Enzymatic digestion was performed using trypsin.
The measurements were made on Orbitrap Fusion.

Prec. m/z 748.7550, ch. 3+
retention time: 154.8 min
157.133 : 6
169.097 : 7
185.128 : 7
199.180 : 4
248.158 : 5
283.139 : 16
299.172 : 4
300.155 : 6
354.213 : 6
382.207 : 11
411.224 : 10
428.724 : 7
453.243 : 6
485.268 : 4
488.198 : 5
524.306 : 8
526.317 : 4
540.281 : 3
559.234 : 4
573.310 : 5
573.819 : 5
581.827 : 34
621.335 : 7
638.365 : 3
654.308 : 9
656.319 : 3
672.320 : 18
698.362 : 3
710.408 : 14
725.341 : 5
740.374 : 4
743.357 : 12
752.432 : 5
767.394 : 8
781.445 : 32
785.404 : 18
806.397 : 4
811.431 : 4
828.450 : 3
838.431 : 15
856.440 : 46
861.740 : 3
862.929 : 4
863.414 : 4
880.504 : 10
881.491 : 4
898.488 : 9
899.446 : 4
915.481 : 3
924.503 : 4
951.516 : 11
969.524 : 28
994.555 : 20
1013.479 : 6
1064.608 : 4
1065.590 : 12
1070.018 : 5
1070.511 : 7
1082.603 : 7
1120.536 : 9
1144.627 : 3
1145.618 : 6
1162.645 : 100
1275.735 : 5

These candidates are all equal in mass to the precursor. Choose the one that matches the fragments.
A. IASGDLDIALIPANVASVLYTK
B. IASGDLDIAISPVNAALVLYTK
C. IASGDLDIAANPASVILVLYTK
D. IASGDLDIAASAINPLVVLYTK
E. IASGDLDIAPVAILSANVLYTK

Answer: A (IASGDLDIALIPANVASVLYTK). Tally of matched b and y ions: 18 for A, 10 for B, 7 for C, 7 for D and 7 for E.

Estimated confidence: 98%
Fragment ions: 1162.65: y11 | 856.44: b9 | 581.83: y11 2+ | 781.45: y7 | 969.52: b10 | 994.56: y9 | 672.32: b7 | 785.40: b8 | 283.14: int. PAN | 838.43: b9-H2O | 710.41: y6 | 1065.59: y10 | 382.21: int. PANV | 951.52: b10-H2O | 411.22: y3 | 880.50: y8 | 654.31: b7-H2O | 767.39: b8-H2O | 524.31: y4 | 185.13: b2 | 169.10: int. PA | 1082.60: b11 | 157.13: a2 | 1145.62: y11-NH3 | 453.24: int. PANVA | 300.16: int. DIA | 248.16: y2 | 573.31: y11-NH3 2+ | 1275.74: y12 | 1064.61: b11-H2O | 638.37: y12 2+ | 1144.63: y11-H2O | 540.28: int. PANVAS | 828.45: a9